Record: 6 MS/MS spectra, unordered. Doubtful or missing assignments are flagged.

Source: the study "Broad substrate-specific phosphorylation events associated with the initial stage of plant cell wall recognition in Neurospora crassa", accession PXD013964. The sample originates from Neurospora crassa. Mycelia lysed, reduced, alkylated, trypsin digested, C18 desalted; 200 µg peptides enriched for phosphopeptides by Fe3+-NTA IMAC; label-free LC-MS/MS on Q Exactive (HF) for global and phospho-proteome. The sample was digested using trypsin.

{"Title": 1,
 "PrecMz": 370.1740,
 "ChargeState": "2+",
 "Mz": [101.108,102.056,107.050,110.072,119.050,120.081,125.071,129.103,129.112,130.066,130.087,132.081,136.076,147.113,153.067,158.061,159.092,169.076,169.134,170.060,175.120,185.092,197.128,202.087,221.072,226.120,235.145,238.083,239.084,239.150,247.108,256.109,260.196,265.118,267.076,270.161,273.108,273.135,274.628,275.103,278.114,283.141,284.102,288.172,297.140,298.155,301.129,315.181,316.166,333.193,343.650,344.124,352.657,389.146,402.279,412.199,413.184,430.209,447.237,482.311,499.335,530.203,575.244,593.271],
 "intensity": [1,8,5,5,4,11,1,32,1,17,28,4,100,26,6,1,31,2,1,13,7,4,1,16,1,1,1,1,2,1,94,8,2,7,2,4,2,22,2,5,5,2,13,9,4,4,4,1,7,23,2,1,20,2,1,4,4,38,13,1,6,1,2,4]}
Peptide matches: no reliable match

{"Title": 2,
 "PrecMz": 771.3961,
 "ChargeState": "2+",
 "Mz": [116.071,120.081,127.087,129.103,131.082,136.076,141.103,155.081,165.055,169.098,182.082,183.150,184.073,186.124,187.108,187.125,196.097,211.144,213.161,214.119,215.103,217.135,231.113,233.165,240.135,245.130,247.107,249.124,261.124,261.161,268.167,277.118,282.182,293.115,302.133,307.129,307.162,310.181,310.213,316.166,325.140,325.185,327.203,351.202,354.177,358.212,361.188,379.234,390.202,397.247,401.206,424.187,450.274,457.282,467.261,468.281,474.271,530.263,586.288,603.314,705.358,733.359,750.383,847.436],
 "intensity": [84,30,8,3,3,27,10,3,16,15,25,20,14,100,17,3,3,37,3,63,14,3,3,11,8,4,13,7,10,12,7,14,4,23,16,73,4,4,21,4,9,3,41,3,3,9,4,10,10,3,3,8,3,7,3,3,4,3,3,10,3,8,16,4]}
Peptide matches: unassigned

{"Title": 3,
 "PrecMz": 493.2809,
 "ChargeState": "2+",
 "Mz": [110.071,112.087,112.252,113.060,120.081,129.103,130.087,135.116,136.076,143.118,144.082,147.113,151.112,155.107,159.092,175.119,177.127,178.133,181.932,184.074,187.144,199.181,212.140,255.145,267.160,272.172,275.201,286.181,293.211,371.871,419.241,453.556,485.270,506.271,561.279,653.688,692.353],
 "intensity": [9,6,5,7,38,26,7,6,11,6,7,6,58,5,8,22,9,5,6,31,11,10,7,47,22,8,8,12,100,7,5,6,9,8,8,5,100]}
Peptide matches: none found

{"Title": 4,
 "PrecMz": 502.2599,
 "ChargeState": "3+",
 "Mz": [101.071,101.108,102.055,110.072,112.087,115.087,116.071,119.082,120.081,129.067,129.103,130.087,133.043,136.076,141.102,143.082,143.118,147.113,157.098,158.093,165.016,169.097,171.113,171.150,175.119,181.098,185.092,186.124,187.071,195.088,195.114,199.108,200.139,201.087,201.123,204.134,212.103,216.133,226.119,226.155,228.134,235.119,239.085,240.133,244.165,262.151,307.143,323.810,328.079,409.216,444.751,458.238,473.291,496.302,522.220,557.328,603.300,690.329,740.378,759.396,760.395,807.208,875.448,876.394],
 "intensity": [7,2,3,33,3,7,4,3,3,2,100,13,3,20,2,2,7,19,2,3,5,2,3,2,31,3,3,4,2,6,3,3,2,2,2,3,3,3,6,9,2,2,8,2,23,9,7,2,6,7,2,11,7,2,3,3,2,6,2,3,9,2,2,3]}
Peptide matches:
* KYDDPNSKAEIPK - leaning
Ions assigned:
- 129.103: y1-H2O
- 244.165: y2
- 136.076: imm(Y)
- 147.113: y1
- 130.087: y1-NH3
- 226.155: y2-H2O
- 102.055: imm(E)
- 522.220: b4
- 557.328: y5
- 101.108: a1

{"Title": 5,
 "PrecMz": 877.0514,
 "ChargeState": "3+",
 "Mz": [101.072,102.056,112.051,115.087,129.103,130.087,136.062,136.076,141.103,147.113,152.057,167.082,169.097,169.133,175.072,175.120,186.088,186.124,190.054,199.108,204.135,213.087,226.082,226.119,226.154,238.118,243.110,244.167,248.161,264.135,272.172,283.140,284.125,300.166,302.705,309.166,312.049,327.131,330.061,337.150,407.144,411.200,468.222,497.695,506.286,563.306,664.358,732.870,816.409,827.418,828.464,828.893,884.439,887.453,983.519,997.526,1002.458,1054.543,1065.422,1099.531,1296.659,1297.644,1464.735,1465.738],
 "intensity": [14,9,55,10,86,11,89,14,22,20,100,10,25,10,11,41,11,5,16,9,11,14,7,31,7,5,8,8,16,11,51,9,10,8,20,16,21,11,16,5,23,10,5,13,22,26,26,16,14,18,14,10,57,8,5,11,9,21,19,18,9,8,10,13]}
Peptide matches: no peptide assigned

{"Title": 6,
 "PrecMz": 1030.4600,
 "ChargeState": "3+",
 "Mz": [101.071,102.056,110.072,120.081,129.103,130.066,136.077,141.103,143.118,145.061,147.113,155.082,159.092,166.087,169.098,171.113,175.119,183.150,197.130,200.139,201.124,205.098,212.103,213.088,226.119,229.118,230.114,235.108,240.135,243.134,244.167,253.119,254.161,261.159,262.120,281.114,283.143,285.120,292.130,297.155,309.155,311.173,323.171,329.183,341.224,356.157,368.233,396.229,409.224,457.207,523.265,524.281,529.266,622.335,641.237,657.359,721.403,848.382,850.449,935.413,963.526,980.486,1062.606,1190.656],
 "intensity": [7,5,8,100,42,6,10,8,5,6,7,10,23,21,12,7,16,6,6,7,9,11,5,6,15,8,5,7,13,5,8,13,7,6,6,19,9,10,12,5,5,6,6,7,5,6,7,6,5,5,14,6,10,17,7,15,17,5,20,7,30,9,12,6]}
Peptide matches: none found